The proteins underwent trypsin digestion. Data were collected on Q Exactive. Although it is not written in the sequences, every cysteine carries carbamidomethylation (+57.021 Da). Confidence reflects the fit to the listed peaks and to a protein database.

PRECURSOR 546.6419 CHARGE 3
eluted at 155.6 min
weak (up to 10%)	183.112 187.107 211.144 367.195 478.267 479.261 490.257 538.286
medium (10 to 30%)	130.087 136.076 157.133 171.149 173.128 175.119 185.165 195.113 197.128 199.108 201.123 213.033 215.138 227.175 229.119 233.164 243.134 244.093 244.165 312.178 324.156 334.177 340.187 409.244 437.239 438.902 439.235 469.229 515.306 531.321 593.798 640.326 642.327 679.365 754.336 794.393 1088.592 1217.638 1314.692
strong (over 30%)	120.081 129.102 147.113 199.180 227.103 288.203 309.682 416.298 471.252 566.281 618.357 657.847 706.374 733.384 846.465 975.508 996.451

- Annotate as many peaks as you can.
  199.180 = a2, 416.298 = y3, 706.374 = y12(2+), 657.847 = y11(2+), 566.281 = int(PPEIE), 227.103 = int(PE), 618.357 = y5, 733.384 = y6, 309.682 = y5(2+), 471.252 = y12(3+), 129.102 = y1-H2O, 846.465 = y7, 147.113 = y1, 975.508 = y8, 437.239 = int(LPPE), 1088.592 = y9, 201.123 = int(LD-CO), 227.175 = b2, 324.156 = int(PPE), 199.108 = int(PE-CO), 215.138 = int(EI-CO), 229.119 = int(LD), 469.229 = int(PEIE), 130.087 = y1-NH3, 679.365 = int(PPEIEL), 1217.638 = y10, 243.134 = int(EI), 439.235 = y11(3+) 13C, 340.187 = int(PEI), 438.902 = y11(3+), 1314.692 = y11, 531.321 = y4, 195.113 = int(PP), 367.195 = y6(2+), 211.144 = int(LP)

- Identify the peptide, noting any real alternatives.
  1. LLPPEIELDSDLRK | very high